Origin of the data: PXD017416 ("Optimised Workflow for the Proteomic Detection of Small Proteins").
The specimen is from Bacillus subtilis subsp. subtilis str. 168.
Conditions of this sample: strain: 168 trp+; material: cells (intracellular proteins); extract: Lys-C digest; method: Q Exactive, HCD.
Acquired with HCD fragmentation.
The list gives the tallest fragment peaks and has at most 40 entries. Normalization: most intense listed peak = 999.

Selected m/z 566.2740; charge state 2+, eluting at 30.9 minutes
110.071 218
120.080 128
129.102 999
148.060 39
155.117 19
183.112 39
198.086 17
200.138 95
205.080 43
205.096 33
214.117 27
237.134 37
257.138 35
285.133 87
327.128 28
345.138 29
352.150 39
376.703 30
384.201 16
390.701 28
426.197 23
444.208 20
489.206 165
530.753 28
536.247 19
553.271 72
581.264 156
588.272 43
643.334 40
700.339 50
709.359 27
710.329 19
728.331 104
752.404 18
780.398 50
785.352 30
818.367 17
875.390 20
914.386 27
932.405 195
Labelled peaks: 148.060 y1 | 205.080 y2 | 352.150 y3 | 489.206 y4 | 588.272 y5 | 818.367 y7 | 875.390 y8 | 932.405 y9 | 530.753 y10 2+ | 200.138 b2 | 643.334 b7 | 780.398 b8 | 390.701 b8 2+ | 914.386 y9-H2O | 183.112 b2-NH3 | 752.404 a8 | 345.138 int(GGTE) | 384.201 int(VHF) | 110.071 imm. H | 120.080 imm. F
Top candidate: AKGGTEVHFGE, confident, 99%
Mods: none
Precursor mass error: -1.9 ppm
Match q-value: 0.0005
Protein match: Large ribosomal subunit protein uL16 (rplP, P14577)
Position in protein: 21-31
Observed mass: 1130.533 Da
Cleavage: one end was not made by the enzyme
Order taken from the database: T5-E6